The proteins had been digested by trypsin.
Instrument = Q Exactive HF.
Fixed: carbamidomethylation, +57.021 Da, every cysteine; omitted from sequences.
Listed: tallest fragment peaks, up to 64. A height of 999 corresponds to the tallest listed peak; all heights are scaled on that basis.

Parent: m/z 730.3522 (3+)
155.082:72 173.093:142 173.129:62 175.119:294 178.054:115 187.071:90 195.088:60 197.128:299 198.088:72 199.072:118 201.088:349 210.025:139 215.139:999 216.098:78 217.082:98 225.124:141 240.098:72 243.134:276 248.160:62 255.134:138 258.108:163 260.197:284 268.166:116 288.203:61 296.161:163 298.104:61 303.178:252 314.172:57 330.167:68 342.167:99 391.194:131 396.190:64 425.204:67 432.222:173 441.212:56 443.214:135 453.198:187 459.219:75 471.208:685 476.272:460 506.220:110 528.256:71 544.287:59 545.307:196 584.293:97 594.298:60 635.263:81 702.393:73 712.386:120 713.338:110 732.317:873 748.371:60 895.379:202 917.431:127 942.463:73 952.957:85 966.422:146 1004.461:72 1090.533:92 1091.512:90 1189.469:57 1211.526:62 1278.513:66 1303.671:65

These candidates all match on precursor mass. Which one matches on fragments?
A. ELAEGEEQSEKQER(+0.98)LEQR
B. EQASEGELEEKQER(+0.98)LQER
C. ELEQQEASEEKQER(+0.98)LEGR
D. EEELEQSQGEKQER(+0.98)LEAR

A - ELAEGEEQSEKQER(+0.98)LEQR. The b and y ion matches total 9 for A, 6 for B, 2 for C and 1 for D.

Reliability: good, 90%
Assignments: 175.119 y1; 215.139 a2; 225.124 b2-H2O; 240.098 internal-AEG-H2O; 243.134 b2; 258.108 internal-AEG; 296.161 b3-H2O; 303.178 y2; 314.172 b3; 425.204 b4-H2O; 432.222 y3; 443.214 b4; 545.307 y4; 702.393 y5; 942.463 y7-NH3; 1303.671 y10